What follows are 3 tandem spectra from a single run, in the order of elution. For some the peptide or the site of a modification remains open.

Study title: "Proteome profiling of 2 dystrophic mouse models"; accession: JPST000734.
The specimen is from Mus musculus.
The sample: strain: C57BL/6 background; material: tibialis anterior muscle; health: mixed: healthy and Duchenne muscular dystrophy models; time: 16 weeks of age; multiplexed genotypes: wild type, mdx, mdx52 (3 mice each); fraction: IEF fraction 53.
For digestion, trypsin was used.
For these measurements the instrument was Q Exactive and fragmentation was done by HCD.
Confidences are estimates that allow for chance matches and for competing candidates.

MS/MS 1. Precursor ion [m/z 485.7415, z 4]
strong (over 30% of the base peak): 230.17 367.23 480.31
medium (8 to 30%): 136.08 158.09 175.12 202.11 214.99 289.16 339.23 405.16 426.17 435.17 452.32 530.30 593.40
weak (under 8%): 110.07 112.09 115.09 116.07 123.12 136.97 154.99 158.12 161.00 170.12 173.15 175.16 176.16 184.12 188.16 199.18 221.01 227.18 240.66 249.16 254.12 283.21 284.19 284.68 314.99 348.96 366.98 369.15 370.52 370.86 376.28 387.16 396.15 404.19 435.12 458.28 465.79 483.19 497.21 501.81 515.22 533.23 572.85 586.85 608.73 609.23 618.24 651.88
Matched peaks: 175.12 = y1 | 289.16 = y3 | 404.19 = y4 | 435.17 = y8++ | 367.23 = b1 | 184.12 = b1++ | 480.31 = b2 | 240.66 = b2++ | 593.40 = b3 | 158.09 = y1-NH3 | 387.16 = y4-NH3 | 426.17 = y8-H2O++ | 608.73 = y11-H2O++ | 339.23 = a1 | 452.32 = a2 | 199.18 = int(IL-CO) | 227.18 = int(IL) | 110.07 = imm H | 112.09 = imm R-NH3 | 136.08 = imm Y | 230.17 = whole tag
Potential peptides:
1. (tmt)-HILIYSDVAQEDGGR and a calcium ion in place of two protons (+37.947 Da), position not fixed by the fragments, probability 90%
Taxon: Mus musculus

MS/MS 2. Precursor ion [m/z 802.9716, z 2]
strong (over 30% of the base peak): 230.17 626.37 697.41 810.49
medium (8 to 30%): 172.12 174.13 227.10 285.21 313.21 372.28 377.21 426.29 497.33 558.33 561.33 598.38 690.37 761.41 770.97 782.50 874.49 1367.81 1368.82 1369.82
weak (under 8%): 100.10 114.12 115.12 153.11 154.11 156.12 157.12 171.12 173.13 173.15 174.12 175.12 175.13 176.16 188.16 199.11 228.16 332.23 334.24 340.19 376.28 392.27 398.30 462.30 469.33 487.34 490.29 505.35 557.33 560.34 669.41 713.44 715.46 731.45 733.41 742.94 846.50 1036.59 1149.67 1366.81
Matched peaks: nothing assigned
Potential peptides: not identified

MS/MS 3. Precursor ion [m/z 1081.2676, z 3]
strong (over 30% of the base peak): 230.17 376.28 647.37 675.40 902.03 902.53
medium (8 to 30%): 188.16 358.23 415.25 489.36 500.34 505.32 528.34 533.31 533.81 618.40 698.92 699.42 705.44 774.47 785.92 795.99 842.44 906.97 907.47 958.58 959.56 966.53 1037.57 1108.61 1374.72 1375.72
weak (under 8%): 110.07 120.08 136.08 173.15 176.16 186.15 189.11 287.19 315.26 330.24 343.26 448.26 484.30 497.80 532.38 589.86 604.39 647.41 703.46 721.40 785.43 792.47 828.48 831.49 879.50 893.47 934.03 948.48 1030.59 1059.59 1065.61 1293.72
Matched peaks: 376.28 = y1 | 489.36 = y2 | 618.40 = y3 | 705.44 = y4 | 934.03 = y12++ | 287.19 = b1 | 358.23 = b2 | 415.25 = b3 | 528.34 = b4 | 675.40 = b5 | 774.47 = b6 | 831.49 = b7 | 959.56 = b8 | 1030.59 = b9 | 1374.72 = b13 | 958.58 = y7-CH4SO | 902.03 = y12-CH4SO++ | 330.24 = a2 | 500.34 = a4 | 647.41 = a5 | 1059.59 = p-CH4SO+++ | 120.08 = imm F | 230.17 = whole tag | 902.53 = y12-CH4SO++ isotope | 1375.72 = b13 isotope
Potential peptides:
1. (tmt)-GAGLFVGQAGTADPDK(tmt)FQGM(ox)ISELK(tmt) picked at isotope +1, probability 80%
2. (tmt)-GAGLFVGQAGTADP(ox)DK(tmt)FQGMISELK(tmt) picked at isotope +1, probability 5%
Taxon: Mus musculus